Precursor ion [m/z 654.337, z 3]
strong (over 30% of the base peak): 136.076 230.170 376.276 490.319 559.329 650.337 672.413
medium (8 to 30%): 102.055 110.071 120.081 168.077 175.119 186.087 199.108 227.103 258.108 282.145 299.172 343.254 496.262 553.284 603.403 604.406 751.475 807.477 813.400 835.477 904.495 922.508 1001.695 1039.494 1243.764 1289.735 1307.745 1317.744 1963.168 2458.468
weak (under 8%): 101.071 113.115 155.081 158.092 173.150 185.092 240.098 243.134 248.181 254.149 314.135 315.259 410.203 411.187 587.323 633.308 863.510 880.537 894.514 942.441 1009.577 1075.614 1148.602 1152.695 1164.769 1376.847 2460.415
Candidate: (tmt)-LTDLYSPEYPGPSHR
Probability: 0.99
Elemental formula: C86[13C]4H134N21[15N]O27
Theoretical neutral mass: 1959.9893 Da
Intensity explained: 63%
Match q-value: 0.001
Source protein: Septin-7 (SEPTIN7, Q16181)
Position in protein: 72-86
Protein's organism: Homo sapiens
Neutral mass: 1959.989 Da
Order not shown by the fragments: T2-D3, P12-H14
Ions assigned: {"175.119": "y1", "496.262": "y4", "553.284": "y5", "650.337": "y6", "813.400": "y7", "942.441": "y8", "1039.494": "y9", "343.254": "b1", "559.329": "b3", "672.413": "b4", "835.477": "b5", "922.508": "b6", "1148.602": "b8", "158.092": "y1-NH3", "633.308": "y6-NH3", "904.495": "b6-H2O", "315.259": "a1", "807.477": "a5", "894.514": "a6", "155.081": "internal-PG", "185.092": "internal-SP", "199.108": "internal-PE-CO", "227.103": "internal-PE", "314.135": "internal-SPE", "102.055": "imm E", "110.071": "imm H", "136.076": "imm Y", "230.170": "tag ion"}

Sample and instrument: In terms of species, the sample is from Homo sapiens. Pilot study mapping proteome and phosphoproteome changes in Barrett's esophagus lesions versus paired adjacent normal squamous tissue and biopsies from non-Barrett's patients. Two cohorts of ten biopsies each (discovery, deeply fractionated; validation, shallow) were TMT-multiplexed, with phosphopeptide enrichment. Conditions of this sample: material: esophageal biopsy; multiplexed: Barrett's esophagus, paired adjacent normal and non-Barrett's control biopsies. The protein sample was treated with trypsin for digestion. The instrument in this experiment was Q Exactive HF-X. Processing: isotope clusters collapsed and converted to charge 1; other peaks left as measured.